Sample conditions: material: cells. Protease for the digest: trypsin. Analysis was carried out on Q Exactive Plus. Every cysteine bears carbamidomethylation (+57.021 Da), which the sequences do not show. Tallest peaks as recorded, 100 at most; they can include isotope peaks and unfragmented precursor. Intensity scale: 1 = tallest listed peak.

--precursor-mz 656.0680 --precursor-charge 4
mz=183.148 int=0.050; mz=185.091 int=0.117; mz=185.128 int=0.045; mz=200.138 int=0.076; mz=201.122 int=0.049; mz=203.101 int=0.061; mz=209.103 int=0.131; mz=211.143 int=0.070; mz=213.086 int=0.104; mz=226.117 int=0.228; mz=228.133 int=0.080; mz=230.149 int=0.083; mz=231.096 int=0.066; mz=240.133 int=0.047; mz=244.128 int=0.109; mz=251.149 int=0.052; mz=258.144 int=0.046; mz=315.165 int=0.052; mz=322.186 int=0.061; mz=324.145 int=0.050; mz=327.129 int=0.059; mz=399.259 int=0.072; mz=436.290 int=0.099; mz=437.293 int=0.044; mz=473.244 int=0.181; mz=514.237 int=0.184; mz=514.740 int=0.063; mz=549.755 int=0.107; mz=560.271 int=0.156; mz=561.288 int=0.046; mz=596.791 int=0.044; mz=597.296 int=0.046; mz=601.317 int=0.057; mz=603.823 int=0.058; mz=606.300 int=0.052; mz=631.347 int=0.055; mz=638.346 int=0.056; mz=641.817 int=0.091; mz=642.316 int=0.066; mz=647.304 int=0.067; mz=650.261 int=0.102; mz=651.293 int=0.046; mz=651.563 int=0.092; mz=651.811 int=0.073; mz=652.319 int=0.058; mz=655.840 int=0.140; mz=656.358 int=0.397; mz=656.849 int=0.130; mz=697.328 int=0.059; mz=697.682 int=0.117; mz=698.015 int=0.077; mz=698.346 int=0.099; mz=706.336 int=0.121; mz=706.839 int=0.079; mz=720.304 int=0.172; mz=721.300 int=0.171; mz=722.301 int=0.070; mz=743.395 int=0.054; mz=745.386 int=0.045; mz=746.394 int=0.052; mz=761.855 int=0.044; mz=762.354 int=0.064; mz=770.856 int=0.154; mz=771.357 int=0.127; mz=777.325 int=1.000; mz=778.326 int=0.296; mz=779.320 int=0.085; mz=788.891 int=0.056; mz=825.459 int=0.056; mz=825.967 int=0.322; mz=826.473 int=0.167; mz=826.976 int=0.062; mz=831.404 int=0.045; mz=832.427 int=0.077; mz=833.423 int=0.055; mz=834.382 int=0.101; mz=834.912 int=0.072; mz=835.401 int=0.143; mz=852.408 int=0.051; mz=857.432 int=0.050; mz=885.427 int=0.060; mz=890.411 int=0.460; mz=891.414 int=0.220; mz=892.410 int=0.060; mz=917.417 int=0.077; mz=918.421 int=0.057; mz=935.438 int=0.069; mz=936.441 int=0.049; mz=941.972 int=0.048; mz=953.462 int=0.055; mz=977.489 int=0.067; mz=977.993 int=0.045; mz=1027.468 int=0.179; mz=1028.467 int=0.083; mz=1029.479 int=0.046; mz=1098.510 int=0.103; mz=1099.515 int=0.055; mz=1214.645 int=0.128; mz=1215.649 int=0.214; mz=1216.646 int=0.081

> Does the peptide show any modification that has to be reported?
No, none.

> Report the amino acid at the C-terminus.
The residue is arginine (R).

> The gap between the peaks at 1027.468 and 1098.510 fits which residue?
The residue matching the gap of 71.042 is alanine (A), residue mass 71.037.

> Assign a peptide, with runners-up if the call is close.
ETNWHALTKEEALAHLGCSPNSR
Match probability: 99%

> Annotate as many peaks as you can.
185.09,int. SP
185.13,int. AL
203.10,a2
209.10,int. HA
213.09,b2-H2O
230.15,int. TK
231.10,b2
240.13,int. KE-H2O
251.15,int. HL
258.14,int. KE
322.19,int. HAL
324.15,int. WH
327.13,b3-H2O
473.24,y4
514.24,y9 2+
514.74,y9 2+ M+1
549.76,y10 2+
560.27,y5
596.79,b10-H2O 2+
597.30,y11-H2O 2+
606.30,y11 2+
641.82,y12 2+
642.32,y12 2+ M+1
650.26,b5-H2O
651.56,parent-H2O 4+
651.81,parent-NH3 4+
697.33,b12-NH3 2+
697.68,y19 3+
698.02,y19 3+ M+1
698.35,y19 3+ M+2
706.34,y13 2+
706.84,y13 2+ M+1
720.30,y6
761.86,y14-H2O 2+
762.35,y14-H2O 2+ M+1
770.86,y14 2+
771.36,y14 2+ M+1
777.33,y7
778.33,y7 M+1
788.89,b14-H2O 2+
831.40,y22 3+
834.38,b7-H2O
834.91,y15 2+
885.43,y16 2+
890.41,y8
891.41,y8 M+1
892.41,y8 M+2
935.44,b8-H2O
936.44,b8-H2O M+1
941.97,y17 2+
977.49,y18 2+
977.99,y18 2+ M+1
1027.47,y9
1028.47,y9 M+1
1029.48,y9 M+2
1098.51,y10
1099.52,y10 M+1

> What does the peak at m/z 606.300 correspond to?
m/z 606.300 = y11 2+; the last 11 residues (LAHLGCSPNSR), charge 2+.

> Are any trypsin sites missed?
1 left uncut: after K9.

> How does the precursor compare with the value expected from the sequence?
Using the theoretical m/z of 656.0686, one obtains an error of -0.9 ppm.

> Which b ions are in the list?
b2.